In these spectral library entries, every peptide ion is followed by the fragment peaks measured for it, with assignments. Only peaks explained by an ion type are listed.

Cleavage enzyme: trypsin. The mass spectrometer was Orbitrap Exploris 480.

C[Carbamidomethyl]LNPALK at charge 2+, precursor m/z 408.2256
{129.10, 39} "y1-H2O"
{130.09, 17} "y1-NH3"
{133.04, 40} "a1"
{141.10, 4} "PA-CO internal"
{147.11, 37} "y1"
{169.10, 16} "PA internal"
{212.10, 21} "NP internal"
{246.13, 100} "a2"
{260.20, 20} "y2"
{274.12, 19} "b2"
{282.18, 10} "PAL internal"
{283.14, 19} "NPA internal"
{331.24, 10} "y3"
{370.16, 5} "b3-H2O"
{371.14, 5} "b3-NH3"
{388.17, 17} "b3"
{396.22, 11} "LNPA internal"
{399.22, 6} "parent-H2O²⁺"
{428.29, 49} "y4"
{485.22, 5} "b4"
{525.31, 8} "y5-NH3"
{542.33, 41} "y5"
{655.41, 18} "y6"
Confidence in the match: confident, 99%

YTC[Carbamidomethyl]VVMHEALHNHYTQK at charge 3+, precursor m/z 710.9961
{101.07, 4} "immonium Q"
{110.07, 44} "immonium H"
{129.10, 26} "y1-H2O"
{130.09, 13} "y1-NH3"
{133.04, 31} "immonium C(cam)"
{136.08, 100} "immonium Y"
{147.11, 20} "y1"
{230.11, 4} "TQ internal"
{232.11, 18} "C[Carbamidomethyl]V-CO internal"
{237.12, 43} "a2"
{247.11, 5} "b2-H2O"
{257.16, 6} "y2-H2O"
{258.14, 7} "y2-NH3"
{260.11, 13} "C[Carbamidomethyl]V internal"
{262.08, 10} "TC[Carbamidomethyl] internal"
{265.12, 17} "b2"
{269.11, 6} "MH internal"
{270.14, 4} "y4²⁺"
{275.17, 6} "y2"
{359.17, 11} "C[Carbamidomethyl]VV internal"
{361.15, 7} "TC[Carbamidomethyl]V internal"
{368.17, 5} "VMH internal"
{376.22, 15} "y3"
{407.13, 15} "b3-H2O"
{425.14, 7} "b3"
{460.22, 4} "TC[Carbamidomethyl]VV internal"
{464.22, 4} "y7²⁺"
{539.28, 11} "y4"
{623.29, 7} "b5"
{676.34, 9} "y5"
{680.83, 4} "y11-NH3²⁺"
{681.33, 6} "y11-NH3²⁺ 13C"
{689.33, 18} "y11²⁺"
{746.34, 6} "y12-NH3²⁺"
{754.85, 17} "y12²⁺"
{773.35, 4} "y6-NH3"
{790.38, 13} "y6"
{795.38, 4} "y13-H2O²⁺"
{795.87, 6} "y13-NH3²⁺"
{796.86, 6} "b13²⁺"
{804.39, 20} "y13²⁺"
{853.92, 14} "y14²⁺"
{869.39, 11} "b14-H2O²⁺"
{925.43, 9} "y15-NH3²⁺"
{927.44, 13} "y7"
{933.94, 20} "y15²⁺"
{984.46, 13} "y16²⁺"
{1040.53, 7} "y8"
{1111.56, 12} "y9"
{1204.56, 4} "b10"
{1240.61, 10} "y10"
{1377.66, 8} "y11"
Confidence in the match: confident, 99%

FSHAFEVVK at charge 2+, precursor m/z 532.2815
{102.05, 3} "immonium E"
{110.07, 100} "immonium H"
{120.08, 57} "immonium F"
{129.10, 56} "y1-H2O"
{130.09, 62} "y1-NH3"
{147.11, 91} "y1"
{181.11, 6} "HA-CO internal"
{197.10, 5} "SH-CO internal"
{207.11, 18} "a2"
{209.10, 20} "HA internal"
{219.11, 8} "AF internal"
{225.10, 18} "SH internal"
{228.17, 7} "y2-H2O"
{246.18, 33} "y2"
{277.12, 5} "FE internal"
{296.13, 7} "SHA internal"
{345.25, 11} "y3"
{348.15, 18} "AFE internal"
{354.16, 18} "b3-H2O"
{356.17, 5} "HAF internal"
{372.17, 23} "b3"
{376.19, 8} "FEV internal"
{415.23, 61} "y7²⁺"
{425.19, 3} "b4-H2O"
{443.20, 21} "b4"
{447.22, 15} "AFEV internal"
{449.74, 4} "y8-H2O²⁺"
{458.75, 25} "y8²⁺"
{474.29, 6} "y4"
{485.21, 17} "HAFE internal"
{562.28, 4} "a5"
{590.27, 13} "b5"
{621.36, 21} "y5"
{691.32, 6} "a6"
{692.40, 51} "y6"
{701.30, 7} "b6-H2O"
{719.31, 45} "b6"
{790.39, 8} "a7"
{800.38, 6} "b7-H2O"
{818.38, 28} "b7"
{829.45, 17} "y7"
{916.49, 7} "y8"
Confidence in the match: confident, 99%

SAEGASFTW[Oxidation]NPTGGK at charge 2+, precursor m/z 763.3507
{102.06, 39} "immonium E"
{120.08, 38} "immonium F"
{129.10, 100} "y1-H2O"
{130.09, 17} "y1-NH3"
{131.08, 61} "a2"
{141.07, 10} "b2-H2O"
{147.11, 22} "y1"
{159.08, 67} "b2"
{159.09, 10} "immonium W"
{204.14, 10} "y2"
{216.10, 10} "GAS internal"
{240.10, 21} "AEG-H2O internal"
{258.11, 17} "AEG internal"
{261.16, 22} "y3"
{327.13, 18} "b4-H2O"
{345.14, 14} "b4"
{398.16, 11} "b5-H2O"
{441.24, 12} "y5-H2O"
{459.26, 87} "y5"
{556.28, 9} "y6-NH3"
{573.30, 28} "y6"
{757.36, 99} "y7-H2O"
{775.38, 18} "y7"
{858.40, 11} "y8-H2O"
{876.42, 39} "y8"
{1005.49, 10} "y9-H2O"
{1023.48, 34} "y9"
{1093.51, 10} "y10-NH3"
{1110.52, 48} "y10"
{1181.54, 13} "y11"
{1238.57, 28} "y12"
Confidence in the match: fairly confident, 90%